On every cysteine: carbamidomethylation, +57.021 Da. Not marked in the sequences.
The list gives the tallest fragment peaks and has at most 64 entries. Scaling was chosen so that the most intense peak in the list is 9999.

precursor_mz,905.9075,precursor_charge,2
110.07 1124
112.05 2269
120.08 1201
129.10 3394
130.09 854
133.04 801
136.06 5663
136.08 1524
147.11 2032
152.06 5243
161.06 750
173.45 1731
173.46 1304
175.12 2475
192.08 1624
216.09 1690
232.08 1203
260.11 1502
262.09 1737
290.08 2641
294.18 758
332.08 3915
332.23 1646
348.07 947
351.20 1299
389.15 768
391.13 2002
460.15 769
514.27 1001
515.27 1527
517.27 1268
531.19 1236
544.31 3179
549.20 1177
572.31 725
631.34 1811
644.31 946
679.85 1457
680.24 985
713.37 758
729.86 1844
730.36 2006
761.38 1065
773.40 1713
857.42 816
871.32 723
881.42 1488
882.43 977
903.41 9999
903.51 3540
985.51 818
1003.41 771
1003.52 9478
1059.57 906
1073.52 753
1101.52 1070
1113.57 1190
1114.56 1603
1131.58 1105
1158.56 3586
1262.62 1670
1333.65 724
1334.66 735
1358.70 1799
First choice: CETSAMQPQFSPDGKK - near certain
Molecular formula: C75H119N21O27S2
Monoisotopic mass: 1809.8026 Da
Mass error: -1.2 ppm
Backbone bonds with an ion: 10 of 15
Matched peaks: 120.08 (immonium F), 129.10 (y1-H2O), 130.09 (y1-NH3), 133.04 (a1), 147.11 (y1), 262.09 (a2), 290.08 (b2), 332.23 (y3), 391.13 (b3), 460.15 (b4-H2O), 531.19 (b5-H2O), 544.31 (y5), 549.20 (b5), 631.34 (y6), 680.24 (b6), 761.38 (y14^2), 985.51 (y9-H2O), 1003.52 (y9), 1113.57 (y10-H2O), 1114.56 (y10-NH3), 1131.58 (y10), 1262.62 (y11), 1333.65 (y12), 1334.66 (y12 M+1)

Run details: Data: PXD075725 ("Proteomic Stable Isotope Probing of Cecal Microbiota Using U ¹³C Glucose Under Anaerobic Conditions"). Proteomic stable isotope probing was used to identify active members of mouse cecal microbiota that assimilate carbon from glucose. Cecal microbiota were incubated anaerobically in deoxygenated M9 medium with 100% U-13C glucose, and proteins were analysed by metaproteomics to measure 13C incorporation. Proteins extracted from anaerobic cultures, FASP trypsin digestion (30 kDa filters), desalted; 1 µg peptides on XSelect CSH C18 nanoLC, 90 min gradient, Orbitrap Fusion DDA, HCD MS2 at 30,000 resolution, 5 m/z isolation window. Sample details: organism: mouse cecal microbiota; treatment: 100% U-13C glucose labelling; medium: deoxygenated M9 medium with 0.3 g/L sodium thioglycolate; setting: anaerobic incubation. Cleavage enzyme: trypsin. Tandem mass spectra were obtained on Orbitrap Fusion Lumos by means of HCD fragmentation.